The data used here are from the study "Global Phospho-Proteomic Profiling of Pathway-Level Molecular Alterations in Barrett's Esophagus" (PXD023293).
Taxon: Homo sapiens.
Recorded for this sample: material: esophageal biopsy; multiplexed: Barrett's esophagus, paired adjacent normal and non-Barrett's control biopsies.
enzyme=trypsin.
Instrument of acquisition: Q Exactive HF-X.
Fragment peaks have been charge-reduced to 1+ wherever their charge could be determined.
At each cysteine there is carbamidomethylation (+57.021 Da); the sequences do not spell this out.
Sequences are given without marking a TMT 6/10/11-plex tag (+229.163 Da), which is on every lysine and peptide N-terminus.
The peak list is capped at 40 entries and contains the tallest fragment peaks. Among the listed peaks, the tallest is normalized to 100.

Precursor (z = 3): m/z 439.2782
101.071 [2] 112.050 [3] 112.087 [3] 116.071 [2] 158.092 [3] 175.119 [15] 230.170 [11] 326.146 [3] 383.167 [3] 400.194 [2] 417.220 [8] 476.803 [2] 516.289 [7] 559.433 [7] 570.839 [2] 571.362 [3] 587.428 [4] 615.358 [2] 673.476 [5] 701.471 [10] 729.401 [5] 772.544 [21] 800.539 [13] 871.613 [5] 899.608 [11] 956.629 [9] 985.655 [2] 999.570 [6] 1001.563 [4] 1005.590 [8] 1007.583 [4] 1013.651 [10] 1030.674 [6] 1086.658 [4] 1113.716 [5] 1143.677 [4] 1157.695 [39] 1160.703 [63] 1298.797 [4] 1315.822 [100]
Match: KNVVGGQR - 99%
Modified residues: only the fixed ones
Molecular formula: C51[13C]8H104N16[15N]2O15
Monoisotopic mass: 1314.8138 Da
Intensity explained: 62%
Backbone bonds with an ion: 7 of 7
Source protein: 14-3-3 protein sigma (SFN, P31947)
Species: Homo sapiens
Measured neutral mass: 1314.813 Da
Termini: one end was not made by the enzyme
Order not shown by the fragments: none
Fragment matches:
101.071 [2](immonium Q) 112.050 [3](n/a) 112.087 [3](immonium R-NH3) 116.071 [2](n/a) 158.092 [3](y1-NH3) 175.119 [15](y1) 230.170 [11](intact tag) 326.146 [3](n/a) 383.167 [3](n/a) 400.194 [2](y4-NH3) 417.220 [8](y4) 476.803 [2](n/a) 516.289 [7](y5) 559.433 [7](a1) 570.839 [2](n/a) 571.362 [3](b7^2) 587.428 [4](b1) 615.358 [2](y6) 673.476 [5](a2) 701.471 [10](b2) 729.401 [5](y7) 772.544 [21](a3) 800.539 [13](b3) 871.613 [5](a4) 899.608 [11](b4) 956.629 [9](b5) 985.655 [2](a6) 999.570 [6](n/a) 1001.563 [4](n/a) 1005.590 [8](n/a) 1007.583 [4](n/a) 1013.651 [10](b6) 1030.674 [6](n/a) 1086.658 [4](n/a) 1113.716 [5](n/a) 1143.677 [4](n/a) 1157.695 [39](n/a) 1160.703 [63](n/a) 1298.797 [4](n/a) 1315.822 [100](p)